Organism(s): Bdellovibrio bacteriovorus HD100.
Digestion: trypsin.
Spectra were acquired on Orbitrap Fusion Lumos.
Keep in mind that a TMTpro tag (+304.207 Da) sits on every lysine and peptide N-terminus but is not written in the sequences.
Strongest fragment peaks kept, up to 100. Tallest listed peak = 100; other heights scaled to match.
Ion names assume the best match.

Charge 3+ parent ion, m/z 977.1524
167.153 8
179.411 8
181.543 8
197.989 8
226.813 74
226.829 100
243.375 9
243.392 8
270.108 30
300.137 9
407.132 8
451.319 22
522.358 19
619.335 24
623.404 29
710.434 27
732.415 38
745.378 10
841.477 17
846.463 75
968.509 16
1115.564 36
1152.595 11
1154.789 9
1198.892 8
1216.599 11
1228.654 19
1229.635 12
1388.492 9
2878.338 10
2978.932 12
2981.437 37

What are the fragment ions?
mz,ion
270.108,internal PGD
300.137,internal PMA
451.319,y1
522.358,y2
619.335,b3
623.404,y3
710.434,y4
732.415,b4
841.477,y5
846.463,b5
1115.564,b8
1152.595,y9-CH4SO
1216.599,y9
1228.654,b9

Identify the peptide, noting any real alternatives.
ENALNPGDLPMAWGNGM(+15.99)MSTAK
Assignment confidence: 95%